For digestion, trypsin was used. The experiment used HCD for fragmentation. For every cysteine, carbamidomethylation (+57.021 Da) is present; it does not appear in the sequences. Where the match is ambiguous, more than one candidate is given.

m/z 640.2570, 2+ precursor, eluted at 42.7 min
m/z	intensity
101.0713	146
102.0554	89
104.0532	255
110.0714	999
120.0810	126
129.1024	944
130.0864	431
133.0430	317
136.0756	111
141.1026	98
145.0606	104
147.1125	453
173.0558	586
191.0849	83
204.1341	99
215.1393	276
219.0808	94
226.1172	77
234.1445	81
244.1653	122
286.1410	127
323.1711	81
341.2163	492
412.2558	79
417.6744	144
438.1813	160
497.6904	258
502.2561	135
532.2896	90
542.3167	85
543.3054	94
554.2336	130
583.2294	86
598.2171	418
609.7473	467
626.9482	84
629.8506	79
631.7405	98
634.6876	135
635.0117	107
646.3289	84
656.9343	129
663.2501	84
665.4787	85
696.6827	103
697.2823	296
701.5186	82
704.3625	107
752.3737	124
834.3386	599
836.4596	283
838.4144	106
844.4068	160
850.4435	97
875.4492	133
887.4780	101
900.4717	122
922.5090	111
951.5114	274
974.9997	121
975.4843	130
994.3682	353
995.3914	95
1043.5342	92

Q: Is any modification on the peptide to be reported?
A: Yes. Modification entry: carbamylation on the N-terminus.

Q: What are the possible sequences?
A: (+43.01)-ELCHVCCMK
P(correct): 99%
Alternative assignments: nothing close

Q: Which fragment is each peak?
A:
- Imm-H, 110.0714
- y1-18, 129.1024
- y6, 834.3386
- b1, 173.0558
- y1, 147.1125
- y1-17, 130.0864
- y4, 598.2171
- y7, 994.3682
- Imm-C(cam), 133.0430
- y5, 697.2823
- y7^2, 497.6904
- Imm-M, 104.0532
- y3, 438.1813
- y6^2, 417.6744
- y8^2, 554.2336
- b2, 286.1410
- a1, 145.0606
- parent-17^2, 631.7405
- Imm-E, 102.0554
- b4, 583.2294

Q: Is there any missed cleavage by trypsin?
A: Count: 0.

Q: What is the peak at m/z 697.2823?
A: At m/z 697.2823: y5, corresponding to the last 5 residues (VCCMK), charge 1+.